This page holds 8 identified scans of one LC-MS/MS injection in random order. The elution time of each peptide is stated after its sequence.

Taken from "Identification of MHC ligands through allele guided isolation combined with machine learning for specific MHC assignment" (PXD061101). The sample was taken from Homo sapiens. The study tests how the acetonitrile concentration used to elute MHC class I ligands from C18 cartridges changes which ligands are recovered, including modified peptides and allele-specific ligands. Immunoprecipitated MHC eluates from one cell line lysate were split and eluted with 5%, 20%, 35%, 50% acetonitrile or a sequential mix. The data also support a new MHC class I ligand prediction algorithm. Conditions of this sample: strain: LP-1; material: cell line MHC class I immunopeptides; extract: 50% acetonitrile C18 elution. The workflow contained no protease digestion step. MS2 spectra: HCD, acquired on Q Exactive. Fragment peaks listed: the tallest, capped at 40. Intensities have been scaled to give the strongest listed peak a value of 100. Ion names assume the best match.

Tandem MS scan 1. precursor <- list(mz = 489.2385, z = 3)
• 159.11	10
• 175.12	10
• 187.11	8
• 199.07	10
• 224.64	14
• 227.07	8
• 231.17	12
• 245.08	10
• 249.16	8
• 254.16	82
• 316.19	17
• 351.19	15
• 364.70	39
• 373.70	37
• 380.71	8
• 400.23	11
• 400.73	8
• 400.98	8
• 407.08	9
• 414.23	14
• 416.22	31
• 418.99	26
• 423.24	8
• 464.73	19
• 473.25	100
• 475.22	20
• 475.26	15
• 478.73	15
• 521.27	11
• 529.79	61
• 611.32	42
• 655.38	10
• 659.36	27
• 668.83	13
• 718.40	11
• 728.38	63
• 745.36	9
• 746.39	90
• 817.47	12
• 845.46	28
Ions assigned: 175.12 = y1, 316.19 = y5++, 380.71 = y6++, 416.22 = y7++, 473.25 = y8++, 529.79 = y9++, 611.32 = y10++, 668.83 = y11++, 245.08 = b2, 464.73 = y8-NH3++, 521.27 = y9-NH3++, 227.07 = b2-H2O
Rank 1: EDYLNAESRVNR
Conf.: secure
Elution time: 27.0 minutes

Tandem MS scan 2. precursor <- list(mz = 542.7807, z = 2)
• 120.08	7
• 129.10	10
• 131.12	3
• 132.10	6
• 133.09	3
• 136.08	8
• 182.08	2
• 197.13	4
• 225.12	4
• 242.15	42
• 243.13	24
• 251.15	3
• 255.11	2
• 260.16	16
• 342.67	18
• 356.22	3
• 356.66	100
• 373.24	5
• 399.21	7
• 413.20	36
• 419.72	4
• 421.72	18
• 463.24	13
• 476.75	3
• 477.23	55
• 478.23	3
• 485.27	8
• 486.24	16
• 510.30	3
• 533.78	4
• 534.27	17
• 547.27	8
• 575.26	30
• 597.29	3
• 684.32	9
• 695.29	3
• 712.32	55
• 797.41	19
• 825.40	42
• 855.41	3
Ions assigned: 132.10 = y1, 260.16 = y2, 373.24 = y3, 510.30 = y4, 485.27 = y8++, 575.26 = b5, 712.32 = b6, 356.66 = b6++, 825.40 = b7, 413.20 = b7++, 477.23 = b8++, 242.15 = y2-H2O, 243.13 = y2-NH3, 356.22 = y3-NH3, 476.75 = y8-NH3++, 255.11 = b2-NH3, 695.29 = b6-NH3, 547.27 = a5, 684.32 = a6, 797.41 = a7, 533.78 = parent-H2O++, 534.27 = parent-NH3++, 251.15 = internal IH
Rank 1: DRCSIHLQL
Conf.: secure
Elution time: 72.5 minutes

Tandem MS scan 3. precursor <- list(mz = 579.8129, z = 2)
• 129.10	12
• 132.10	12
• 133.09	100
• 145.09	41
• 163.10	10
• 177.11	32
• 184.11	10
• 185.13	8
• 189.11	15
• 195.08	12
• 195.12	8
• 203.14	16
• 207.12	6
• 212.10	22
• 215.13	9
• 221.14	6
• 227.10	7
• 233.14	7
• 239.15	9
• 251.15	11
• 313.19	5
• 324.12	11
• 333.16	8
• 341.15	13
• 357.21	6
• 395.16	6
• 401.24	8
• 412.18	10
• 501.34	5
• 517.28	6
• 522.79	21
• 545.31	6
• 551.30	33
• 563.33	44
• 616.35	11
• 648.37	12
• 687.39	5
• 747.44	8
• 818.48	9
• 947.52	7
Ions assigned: 132.10 = y1, 203.14 = y2, 501.34 = y5, 648.37 = y6, 747.44 = y7, 818.48 = y8, 947.52 = y9, 522.79 = y10++, 212.10 = b2, 341.15 = b3, 412.18 = b4, 185.13 = y2-H2O, 195.08 = b2-NH3, 324.12 = b3-NH3, 395.16 = b4-NH3, 184.11 = a2, 333.16 = internal M[Oxidation]GK
Rank 1: NPEAVM[Oxidation]GKIAL
Conf.: secure
Elution time: 44.3 minutes

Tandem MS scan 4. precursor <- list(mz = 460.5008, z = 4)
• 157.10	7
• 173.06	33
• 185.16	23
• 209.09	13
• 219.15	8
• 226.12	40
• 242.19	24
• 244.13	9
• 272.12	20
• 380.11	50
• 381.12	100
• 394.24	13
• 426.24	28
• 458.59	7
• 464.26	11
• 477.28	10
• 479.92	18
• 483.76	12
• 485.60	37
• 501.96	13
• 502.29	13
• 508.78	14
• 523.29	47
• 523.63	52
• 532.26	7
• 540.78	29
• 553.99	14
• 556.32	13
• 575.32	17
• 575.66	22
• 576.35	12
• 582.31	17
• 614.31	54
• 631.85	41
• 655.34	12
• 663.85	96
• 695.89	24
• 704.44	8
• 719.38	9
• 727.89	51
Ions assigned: 477.28 = y4, 576.35 = y5, 704.44 = y6, 426.24 = y7++, 483.76 = y8++, 540.78 = y9++, 614.31 = y10++, 663.85 = y11++, 727.89 = y12++, 485.60 = y12+++, 523.29 = y13+++, 556.32 = y14+++, 575.32 = y15+++, 173.06 = b2, 272.12 = b3, 394.24 = y7-CH4SO++, 508.78 = y9-CH4SO++, 532.26 = y9-NH3++, 582.31 = y10-CH4SO++, 631.85 = y11-CH4SO++, 655.34 = y11-NH3++, 695.89 = y12-CH4SO++, 719.38 = y12-NH3++, 244.13 = a3, 157.10 = internal GV, 242.19 = internal IK, 523.63 = y13+++ 13C, 575.66 = y15+++ 13C
Rank 1: DGVIKVFNDM[Oxidation]KVRKSS
Conf.: secure
Elution time: 28.5 minutes

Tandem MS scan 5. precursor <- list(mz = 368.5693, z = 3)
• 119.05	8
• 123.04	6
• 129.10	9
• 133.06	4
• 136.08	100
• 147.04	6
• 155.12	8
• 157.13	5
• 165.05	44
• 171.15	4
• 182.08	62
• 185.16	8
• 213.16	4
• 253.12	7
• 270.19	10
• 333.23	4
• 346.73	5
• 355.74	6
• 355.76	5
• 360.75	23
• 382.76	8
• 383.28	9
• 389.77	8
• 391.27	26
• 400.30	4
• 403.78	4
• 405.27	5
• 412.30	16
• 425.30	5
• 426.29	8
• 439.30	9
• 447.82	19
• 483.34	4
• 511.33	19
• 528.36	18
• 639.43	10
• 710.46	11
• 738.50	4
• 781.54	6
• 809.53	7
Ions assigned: 182.08 = y1, 253.12 = y2, 270.19 = b2, 383.28 = b3, 511.33 = b4, 639.43 = b5, 738.50 = b6, 426.29 = b7++, 360.75 = b6-H2O++, 483.34 = a4, 185.16 = internal VL-CO, 213.16 = internal VL, 136.08 = Y immonium
Rank 1: RLLQKVLAY
Conf.: secure
Elution time: 45.5 minutes

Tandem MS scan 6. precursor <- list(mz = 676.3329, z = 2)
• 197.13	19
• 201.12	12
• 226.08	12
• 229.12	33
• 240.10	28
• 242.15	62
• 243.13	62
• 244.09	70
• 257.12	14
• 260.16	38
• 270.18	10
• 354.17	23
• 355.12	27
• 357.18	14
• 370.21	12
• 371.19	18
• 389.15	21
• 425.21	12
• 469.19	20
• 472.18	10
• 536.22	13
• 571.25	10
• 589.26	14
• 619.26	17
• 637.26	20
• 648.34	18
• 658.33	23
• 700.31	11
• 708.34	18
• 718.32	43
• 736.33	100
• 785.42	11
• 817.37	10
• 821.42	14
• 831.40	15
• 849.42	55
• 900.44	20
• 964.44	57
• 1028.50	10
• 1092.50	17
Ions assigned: 260.16 = y2, 536.22 = b5, 637.26 = b6, 736.33 = b7, 849.42 = b8, 964.44 = b9, 1092.50 = b10, 242.15 = y2-H2O, 243.13 = y2-NH3, 370.21 = y3-H2O, 371.19 = y3-NH3, 619.26 = b6-H2O, 718.32 = b7-H2O, 785.42 = b8-CH4SO, 831.40 = b8-H2O, 900.44 = b9-CH4SO, 1028.50 = b10-CH4SO, 708.34 = a7, 821.42 = a8, 201.12 = internal TV, 229.12 = internal LD, 244.09 = internal DQ, 257.12 = internal QQ, 357.18 = internal LDQ, 389.15 = internal PM[Oxidation]GS, 589.26 = internal PM[Oxidation]GSTV
Rank 1: FPM[Oxidation]GSTVLDQQL
Conf.: secure
Elution time: 69.8 minutes

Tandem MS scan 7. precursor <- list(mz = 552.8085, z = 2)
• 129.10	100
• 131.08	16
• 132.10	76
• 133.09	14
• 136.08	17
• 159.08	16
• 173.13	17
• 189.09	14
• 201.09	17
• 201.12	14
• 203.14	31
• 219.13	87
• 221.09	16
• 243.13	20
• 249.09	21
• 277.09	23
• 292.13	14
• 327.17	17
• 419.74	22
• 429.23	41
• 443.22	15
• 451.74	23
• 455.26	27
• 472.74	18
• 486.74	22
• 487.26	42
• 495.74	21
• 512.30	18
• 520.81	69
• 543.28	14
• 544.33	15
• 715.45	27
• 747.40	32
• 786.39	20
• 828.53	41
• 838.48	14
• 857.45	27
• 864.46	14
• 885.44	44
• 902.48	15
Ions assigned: 132.10 = y1, 203.14 = y2, 715.45 = y6, 828.53 = y7, 277.09 = b2, 902.48 = b7, 451.74 = b7++, 487.26 = b8++, 838.48 = b7-CH4SO, 885.44 = b7-NH3, 443.22 = b7-NH3++, 249.09 = a2, 520.81 = parent-CH4SO++
Rank 1: M[Oxidation]ELERVKAL
Conf.: secure
Elution time: 27.5 minutes

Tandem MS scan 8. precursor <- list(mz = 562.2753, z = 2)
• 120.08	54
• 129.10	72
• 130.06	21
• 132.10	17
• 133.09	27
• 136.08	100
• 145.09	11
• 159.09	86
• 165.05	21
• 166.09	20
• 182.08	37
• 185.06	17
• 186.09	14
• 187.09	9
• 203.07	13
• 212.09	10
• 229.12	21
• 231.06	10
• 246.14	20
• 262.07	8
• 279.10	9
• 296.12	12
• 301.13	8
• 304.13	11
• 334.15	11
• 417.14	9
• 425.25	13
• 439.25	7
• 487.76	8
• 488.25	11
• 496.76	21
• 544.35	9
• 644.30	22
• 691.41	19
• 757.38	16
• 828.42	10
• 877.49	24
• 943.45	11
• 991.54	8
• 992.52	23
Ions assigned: 182.08 = y1, 296.12 = y2, 231.06 = b2, 417.14 = b3, 644.30 = b5, 757.38 = b6, 828.42 = b7, 279.10 = y2-NH3, 203.07 = a2, 136.08 = Y immonium, 159.09 = W immonium
Rank 1: DDWKVIANY
Conf.: secure
Elution time: 61.1 minutes